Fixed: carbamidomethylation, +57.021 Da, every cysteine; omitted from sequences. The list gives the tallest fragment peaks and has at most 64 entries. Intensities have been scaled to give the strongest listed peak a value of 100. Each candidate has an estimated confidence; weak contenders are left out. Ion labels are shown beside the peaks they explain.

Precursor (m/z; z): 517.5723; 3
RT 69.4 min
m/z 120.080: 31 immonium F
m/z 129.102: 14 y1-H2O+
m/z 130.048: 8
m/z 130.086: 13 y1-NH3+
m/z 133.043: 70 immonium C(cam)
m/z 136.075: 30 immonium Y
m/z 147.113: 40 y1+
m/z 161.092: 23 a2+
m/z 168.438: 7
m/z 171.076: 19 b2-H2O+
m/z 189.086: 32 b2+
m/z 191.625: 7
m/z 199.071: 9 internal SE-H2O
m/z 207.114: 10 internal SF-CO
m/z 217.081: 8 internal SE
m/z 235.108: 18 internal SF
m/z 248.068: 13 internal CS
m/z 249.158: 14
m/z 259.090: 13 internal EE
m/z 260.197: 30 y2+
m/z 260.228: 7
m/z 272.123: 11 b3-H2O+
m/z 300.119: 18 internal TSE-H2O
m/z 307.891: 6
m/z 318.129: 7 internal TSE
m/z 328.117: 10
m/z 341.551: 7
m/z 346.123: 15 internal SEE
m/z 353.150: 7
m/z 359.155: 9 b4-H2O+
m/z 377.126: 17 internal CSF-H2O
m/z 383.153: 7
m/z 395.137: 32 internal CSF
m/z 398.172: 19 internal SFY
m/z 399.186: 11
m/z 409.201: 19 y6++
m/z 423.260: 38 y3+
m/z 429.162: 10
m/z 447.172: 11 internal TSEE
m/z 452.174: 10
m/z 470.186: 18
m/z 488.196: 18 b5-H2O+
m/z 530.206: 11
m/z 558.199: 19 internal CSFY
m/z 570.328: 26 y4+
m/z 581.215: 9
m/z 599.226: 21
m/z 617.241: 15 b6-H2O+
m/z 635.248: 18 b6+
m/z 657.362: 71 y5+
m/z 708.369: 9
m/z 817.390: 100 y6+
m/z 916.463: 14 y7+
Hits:
#1 TSTSEEVCSFYLK, probability 99%
PTMs: only the fixed ones
Molecular formula: C67H103N15O25S
Theoretical neutral mass: 1549.6970 Da
Mass error: -1.3 ppm
Share of listed intensity explained: 82%
Backbone bonds with an ion: 8 of 12
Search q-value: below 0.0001
Organism: Homo sapiens
Residues the ladder does not order: T1-S2, T3-E6

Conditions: The biological source of the sample is Homo sapiens. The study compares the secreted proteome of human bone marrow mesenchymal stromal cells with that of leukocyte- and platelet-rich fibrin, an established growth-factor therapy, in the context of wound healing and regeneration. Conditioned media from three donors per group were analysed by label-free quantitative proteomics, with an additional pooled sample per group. Conditions of this sample: material: L-PRF conditioned medium; extract: conditioned medium, 3 kDa ultrafiltration. The digestion used trypsin. MS/MS on LTQ Orbitrap Elite, fragmentation by HCD.